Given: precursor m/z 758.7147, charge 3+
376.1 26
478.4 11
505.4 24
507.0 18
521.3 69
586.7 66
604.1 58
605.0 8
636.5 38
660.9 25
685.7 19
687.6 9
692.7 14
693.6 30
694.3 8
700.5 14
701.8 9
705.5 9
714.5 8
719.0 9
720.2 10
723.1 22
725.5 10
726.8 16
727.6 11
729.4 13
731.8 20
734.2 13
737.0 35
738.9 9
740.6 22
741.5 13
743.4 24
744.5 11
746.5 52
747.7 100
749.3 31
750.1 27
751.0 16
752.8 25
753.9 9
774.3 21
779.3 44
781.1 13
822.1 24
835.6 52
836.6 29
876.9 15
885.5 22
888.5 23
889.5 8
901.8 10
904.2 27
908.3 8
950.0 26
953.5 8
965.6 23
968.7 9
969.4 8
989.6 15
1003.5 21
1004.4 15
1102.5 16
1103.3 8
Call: (+229.16)-N(+0.98)DGNC(+57.02)IHMVDNGIVEK(+229.16) (prob. 60%) / (+229.16)-NDGN(+0.98)C(+57.02)IHMVDNGIVEK(+229.16) (prob. 35%)
Positional isomers that this scan does not fully resolve.
Observed mass: 2273.122 Da
Fragment ions for the leading candidate: y1 = 376.1, y2 = 505.4, b7^2 = 521.3, b8^2 or y13^3 = 586.7, y3 = 604.1, y3 M+1 = 605.0, b9^2 = 636.5, y10^2 = 685.7, b10^2 = 693.6, precursor-H2O^3 = 752.8, y5 = 774.3, b12^2 = 779.3, b13^2 = 835.6, b14^2 = 885.5, y6 = 888.5, y6 M+1 = 889.5, b6 = 904.2, b15^2 = 950.0, y15^2 = 965.6, y7 = 1003.5, y7 M+1 = 1004.4, y8 = 1102.5, y8 M+1 = 1103.3

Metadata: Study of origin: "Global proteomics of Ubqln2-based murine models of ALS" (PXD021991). The study covers Homo sapiens and Mus musculus. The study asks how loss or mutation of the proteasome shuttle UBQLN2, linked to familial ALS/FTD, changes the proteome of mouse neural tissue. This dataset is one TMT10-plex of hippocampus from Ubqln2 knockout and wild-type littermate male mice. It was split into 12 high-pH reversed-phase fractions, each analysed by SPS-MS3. Sample details: material: hippocampus; tmt channels: Ubqln2 knockout and wild type littermates mixed; method: TMT10-plex SPS-MS3, Orbitrap Fusion; fraction: 8. The protease here was trypsin. Precursors were fragmented using CID. The fragment scans are low resolution (about ±0.5 m/z).